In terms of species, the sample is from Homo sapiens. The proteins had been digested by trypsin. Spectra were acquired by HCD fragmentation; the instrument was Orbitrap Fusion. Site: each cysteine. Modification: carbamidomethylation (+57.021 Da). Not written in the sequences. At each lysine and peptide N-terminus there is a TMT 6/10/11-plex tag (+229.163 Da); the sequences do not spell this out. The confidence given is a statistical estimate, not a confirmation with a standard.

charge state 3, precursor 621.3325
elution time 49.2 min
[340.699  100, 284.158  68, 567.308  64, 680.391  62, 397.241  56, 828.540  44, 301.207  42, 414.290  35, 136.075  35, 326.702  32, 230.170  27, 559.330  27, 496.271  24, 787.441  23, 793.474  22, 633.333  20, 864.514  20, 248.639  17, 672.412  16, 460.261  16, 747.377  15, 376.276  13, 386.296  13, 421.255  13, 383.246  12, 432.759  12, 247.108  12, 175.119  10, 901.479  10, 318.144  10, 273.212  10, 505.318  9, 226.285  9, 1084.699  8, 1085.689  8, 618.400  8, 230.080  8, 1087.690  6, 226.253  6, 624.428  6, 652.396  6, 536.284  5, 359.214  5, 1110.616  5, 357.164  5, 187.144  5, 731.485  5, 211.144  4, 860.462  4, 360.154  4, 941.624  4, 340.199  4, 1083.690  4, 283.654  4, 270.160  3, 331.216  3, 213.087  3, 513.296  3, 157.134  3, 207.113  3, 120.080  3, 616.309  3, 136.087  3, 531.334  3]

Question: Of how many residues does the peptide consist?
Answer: The peptide is 14 residues long.

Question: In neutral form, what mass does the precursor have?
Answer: M = (m/z − 1.00728) × 3 = 1860.976 Da.

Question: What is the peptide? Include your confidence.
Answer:
1. TEVIDNTLNPDFVR - almost certain

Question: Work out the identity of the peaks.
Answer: 175.119 = y1 | 421.255 = y3 | 536.284 = y4 | 633.333 = y5 | 747.377 = y6 | 860.462 = y7 | 331.216 = b1 | 460.261 = b2 | 559.330 = b3 | 672.412 = b4 | 787.441 = b5 | 901.479 = b6 | 616.309 = y5-17 | 531.334 = a3 | 120.080 = F immonium | 230.170 = intact tag

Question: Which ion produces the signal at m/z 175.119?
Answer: The ion y1 accounts for m/z 175.119: the last residue (R), charge 1+.